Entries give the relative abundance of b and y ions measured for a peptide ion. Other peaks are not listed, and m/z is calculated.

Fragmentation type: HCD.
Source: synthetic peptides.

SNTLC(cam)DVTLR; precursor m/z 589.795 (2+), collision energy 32
<peaks>
• 175.119(9) y1
• 202.082(31) b2
• 288.203(5) y2
• 303.130(21) b3
• 382.192(4) y6^2
• 389.251(13) y3
• 416.214(1) b4
• 438.734(3) y7^2
• 488.319(18) y4
• 489.258(1) y8^2
• 603.346(26) y5
• 691.272(1) b6
• 763.377(100) y6
• 876.461(37) y7
• 977.508(28) y8
• 1091.551(1) y9
</peaks>

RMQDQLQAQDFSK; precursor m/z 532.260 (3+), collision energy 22
<peaks>
• 147.113(3) y1
• 234.145(5) y2
• 266.121(1) b4^2
• 288.149(5) b2
• 312.653(1) y5^2
• 330.150(27) b5^2
• 348.172(8) y6^2
• 381.213(4) y3
• 386.692(30) b6^2
• 412.201(12) y7^2
• 416.207(12) b3
• 450.721(11) b7^2
• 468.743(8) y8^2
• 486.240(10) b8^2
• 496.240(12) y4
• 531.234(14) b4
• 550.269(1) b9^2
• 607.783(1) b10^2
• 624.299(24) y5
• 659.293(100) b5
• 695.336(85) y6
• 772.377(35) b6
• 823.394(62) y7
• 900.436(6) b7
• 936.479(12) y8
• 971.473(1) b8
</peaks>

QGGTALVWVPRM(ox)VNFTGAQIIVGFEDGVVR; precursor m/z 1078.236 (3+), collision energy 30
<peaks>
• 175.119(33) y1
• 243.109(28) b3
• 344.156(17) b4
• 415.194(21) b5
• 430.277(78) y4
• 528.278(24) b6
• 627.346(33) b7
• 674.347(17) y6
• 813.425(19) b8
• 878.437(99) y8
• 887.459(14) b16^2
• 912.494(20) b9
• 977.505(100) y9
• 1015.517(25) b19^2
• 1090.589(69) y10
• 1161.107(48) y21^2
• 1203.673(45) y11
• 1303.681(57) y23^2
</peaks>

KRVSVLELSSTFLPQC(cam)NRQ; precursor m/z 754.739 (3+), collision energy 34
<peaks>
• 147.076(41) y1
• 285.203(2) b2
• 401.685(23) y6^2
• 406.753(5) b7^2
• 417.220(3) y3
• 458.227(4) y7^2
• 463.295(5) b8^2
• 506.811(2) b9^2
• 570.372(3) b5
• 577.251(10) y4
• 683.456(5) b6
• 705.310(8) y5
• 802.362(100) y6
• 812.499(13) b7
• 915.447(15) y7
• 925.583(7) b8
• 1062.515(7) y8
• 1163.563(5) y9
• 1250.595(3) y10
• 1347.763(3) b12
</peaks>